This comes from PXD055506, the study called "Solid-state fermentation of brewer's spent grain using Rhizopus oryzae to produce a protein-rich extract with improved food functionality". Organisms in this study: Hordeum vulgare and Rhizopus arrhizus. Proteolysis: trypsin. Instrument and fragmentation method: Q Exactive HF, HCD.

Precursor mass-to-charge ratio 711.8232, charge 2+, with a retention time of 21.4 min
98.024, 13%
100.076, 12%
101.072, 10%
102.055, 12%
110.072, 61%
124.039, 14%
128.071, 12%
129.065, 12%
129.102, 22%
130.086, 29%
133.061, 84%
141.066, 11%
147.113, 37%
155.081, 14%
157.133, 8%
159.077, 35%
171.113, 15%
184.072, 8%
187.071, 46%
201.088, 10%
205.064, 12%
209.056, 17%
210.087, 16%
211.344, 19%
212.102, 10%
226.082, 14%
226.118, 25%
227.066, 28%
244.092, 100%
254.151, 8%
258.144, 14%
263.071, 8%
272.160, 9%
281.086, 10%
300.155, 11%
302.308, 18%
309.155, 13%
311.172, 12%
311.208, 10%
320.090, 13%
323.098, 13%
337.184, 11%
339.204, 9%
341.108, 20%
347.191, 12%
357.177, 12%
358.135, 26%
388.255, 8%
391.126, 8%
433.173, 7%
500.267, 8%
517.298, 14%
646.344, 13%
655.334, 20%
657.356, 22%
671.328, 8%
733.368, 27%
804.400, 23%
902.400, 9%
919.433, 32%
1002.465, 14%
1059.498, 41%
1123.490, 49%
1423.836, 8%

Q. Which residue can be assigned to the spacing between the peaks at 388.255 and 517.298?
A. Peak-to-peak difference 129.043; matches glutamate (E), residue mass 129.043.

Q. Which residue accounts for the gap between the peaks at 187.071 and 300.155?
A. A difference of 113.084 is observed; it matches leucine or isoleucine (L/I), residue mass 113.084.

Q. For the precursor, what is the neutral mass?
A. 1421.632 Da, found by subtracting 1.00728 from the m/z and multiplying the difference by 2.

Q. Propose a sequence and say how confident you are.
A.
1. DAIGM[Oxidation]DASEEQIK (prob. 99%)

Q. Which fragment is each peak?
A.
* 101.072 = Imm-Q
* 102.055 = Imm-E
* 129.102 = y1-H2O
* 130.086 = y1-NH3
* 147.113 = y1
* 159.077 = a2
* 187.071 = b2
* 272.160 = a3
* 300.155 = b3
* 320.090 = internal GM[Oxidation]D
* 357.177 = b4
* 388.255 = y3
* 391.126 = internal GM[Oxidation]DA
* 433.173 = internal IGM[Oxidation]D
* 500.267 = y4-NH3
* 517.298 = y4
* 646.344 = y5
* 733.368 = y6
* 804.400 = y7
* 902.400 = y8-NH3
* 919.433 = y8
* 1059.498 = y10-CH4SO
* 1123.490 = y10

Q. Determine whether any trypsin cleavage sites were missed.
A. No missed sites.

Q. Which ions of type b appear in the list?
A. b2, b3 and b4.